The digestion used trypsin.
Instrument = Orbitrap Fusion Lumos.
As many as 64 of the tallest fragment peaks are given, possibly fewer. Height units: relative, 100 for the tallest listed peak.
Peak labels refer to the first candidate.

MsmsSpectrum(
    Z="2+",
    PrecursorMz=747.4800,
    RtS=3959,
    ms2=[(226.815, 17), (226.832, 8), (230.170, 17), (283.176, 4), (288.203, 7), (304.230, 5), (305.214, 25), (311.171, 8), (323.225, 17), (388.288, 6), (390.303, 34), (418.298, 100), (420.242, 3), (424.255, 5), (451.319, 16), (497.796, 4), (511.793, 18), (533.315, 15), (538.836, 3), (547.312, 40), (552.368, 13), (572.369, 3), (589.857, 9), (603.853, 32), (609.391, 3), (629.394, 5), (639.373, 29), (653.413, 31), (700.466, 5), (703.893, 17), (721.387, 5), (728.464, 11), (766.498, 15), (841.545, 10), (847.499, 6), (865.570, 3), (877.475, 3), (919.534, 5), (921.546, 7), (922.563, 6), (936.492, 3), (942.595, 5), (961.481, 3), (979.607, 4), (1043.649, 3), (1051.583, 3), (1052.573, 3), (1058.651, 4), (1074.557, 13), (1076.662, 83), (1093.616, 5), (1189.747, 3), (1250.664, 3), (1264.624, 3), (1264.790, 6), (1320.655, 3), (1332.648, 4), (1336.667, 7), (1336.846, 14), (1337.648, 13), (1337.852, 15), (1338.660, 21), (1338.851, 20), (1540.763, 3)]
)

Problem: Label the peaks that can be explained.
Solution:
tag ion: 305.214
internal PGGV: 311.171
a1+: 390.303
b1+: 418.298
internal PGGVI: 424.255
y1+: 451.319
y8++: 538.836
y2+: 552.368
b3+: 572.369
b4+: 629.394
y3+: 653.413
a5+: 700.466
b5+: 728.464
y4+: 766.498
b6+: 841.545
y5+: 865.570
b7+: 942.595
y7+: 979.607
b8+: 1043.649
y8-H2O+: 1058.651
y8+: 1076.662

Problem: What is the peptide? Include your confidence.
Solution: (+304.21)-LPGGVITTK(+304.21)
Probability correct: 0.99
Also possible: -
Another precursor seems to contribute: (+304.21)-DLGMVGAEELR [z=2] - y2+ 288.203, b4+ 721.387, b6+ 877.475, y9+ 961.481, y10+ 1074.557